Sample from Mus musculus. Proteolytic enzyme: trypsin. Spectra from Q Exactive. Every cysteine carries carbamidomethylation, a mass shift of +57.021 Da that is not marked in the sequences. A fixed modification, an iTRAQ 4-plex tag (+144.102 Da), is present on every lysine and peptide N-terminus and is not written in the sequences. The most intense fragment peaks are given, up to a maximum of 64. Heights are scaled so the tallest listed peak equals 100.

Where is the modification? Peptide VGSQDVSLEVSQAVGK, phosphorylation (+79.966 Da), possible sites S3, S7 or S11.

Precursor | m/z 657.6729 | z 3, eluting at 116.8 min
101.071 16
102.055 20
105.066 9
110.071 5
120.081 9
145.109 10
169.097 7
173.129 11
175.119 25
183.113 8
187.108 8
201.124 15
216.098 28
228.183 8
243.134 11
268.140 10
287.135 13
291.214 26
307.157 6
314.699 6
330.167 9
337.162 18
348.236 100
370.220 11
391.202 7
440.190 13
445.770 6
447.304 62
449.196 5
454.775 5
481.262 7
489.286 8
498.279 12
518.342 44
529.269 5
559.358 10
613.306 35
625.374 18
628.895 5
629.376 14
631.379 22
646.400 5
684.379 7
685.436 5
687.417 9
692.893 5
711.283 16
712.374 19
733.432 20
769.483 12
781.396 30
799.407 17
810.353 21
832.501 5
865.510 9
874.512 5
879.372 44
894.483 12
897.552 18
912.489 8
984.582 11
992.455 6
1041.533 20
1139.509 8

What is seen for b5 at 711.283 and b6 at 810.353 fits S3 and does not fit S7. Looking at b5 at 711.283, y6 at 733.432 and b6 at 810.353, the match is with S3, not with S11. The site of modification is S3; the peptide is VGS[Phospho]QDVSLEVSQAVGK.

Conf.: confident
Peak labels: 101.071: imm(Q) | 102.055: imm(E) | 145.109: tag ion | 169.097: int. VS-H2O | 173.129: int. SL-CO | 183.113: int. SL-H2O | 187.108: int. VS | 201.124: int. SL | 216.098: int. SQ | 243.134: int. LE | 287.135: int. SQA | 291.214: y1 | 330.167: int. SLE | 348.236: y2 | 370.220: b3-H3PO4 | 447.304: y3 | 498.279: b4-H3PO4 | 518.342: y4 | 613.306: b5-H3PO4 | 629.376: y5-NH3 | 646.400: y5 | 711.283: b5 | 712.374: b6-H3PO4 | 733.432: y6 | 799.407: b7-H3PO4 | 810.353: b6 | 832.501: y7 | 879.372: b7-H2O | 912.489: b8-H3PO4 | 992.455: b8-H2O | 1041.533: b9-H3PO4 | 1139.509: b9